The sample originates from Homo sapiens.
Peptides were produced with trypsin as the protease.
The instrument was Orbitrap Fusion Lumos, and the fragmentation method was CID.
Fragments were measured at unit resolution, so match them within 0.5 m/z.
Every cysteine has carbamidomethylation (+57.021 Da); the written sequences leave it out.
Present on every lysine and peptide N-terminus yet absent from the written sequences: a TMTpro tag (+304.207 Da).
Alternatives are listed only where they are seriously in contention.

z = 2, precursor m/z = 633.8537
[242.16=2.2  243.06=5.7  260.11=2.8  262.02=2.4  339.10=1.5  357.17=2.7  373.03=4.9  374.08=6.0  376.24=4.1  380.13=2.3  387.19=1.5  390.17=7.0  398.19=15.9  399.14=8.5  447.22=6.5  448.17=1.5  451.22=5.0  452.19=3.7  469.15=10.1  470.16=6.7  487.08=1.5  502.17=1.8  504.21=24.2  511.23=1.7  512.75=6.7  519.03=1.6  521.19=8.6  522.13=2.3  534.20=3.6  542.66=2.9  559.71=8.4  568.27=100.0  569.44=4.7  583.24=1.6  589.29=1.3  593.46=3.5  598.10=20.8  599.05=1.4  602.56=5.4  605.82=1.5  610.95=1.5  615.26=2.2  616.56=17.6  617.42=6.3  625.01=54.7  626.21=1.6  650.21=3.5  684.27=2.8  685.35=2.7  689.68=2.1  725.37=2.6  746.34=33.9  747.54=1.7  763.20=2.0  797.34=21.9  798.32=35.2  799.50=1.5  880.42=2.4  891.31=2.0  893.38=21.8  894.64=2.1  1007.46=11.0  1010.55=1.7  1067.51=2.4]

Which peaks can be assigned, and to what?
y(2)	260.11
y(3)	374.08
y(4)	521.19
y(5)	650.21
b(1)	376.24
b(2)	504.21
b(4)	746.34
b(5)	893.38
b(6)	1007.46
y(2)-H2O	242.16
y(2)-NH3	243.06
y(3)-NH3	357.17
p-H2O 2+	625.01
y(4) 13C	522.13
b(4) 13C	747.54

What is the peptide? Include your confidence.
AQLEFNQI
Assignment confidence: 99%
Other possibilities: nothing close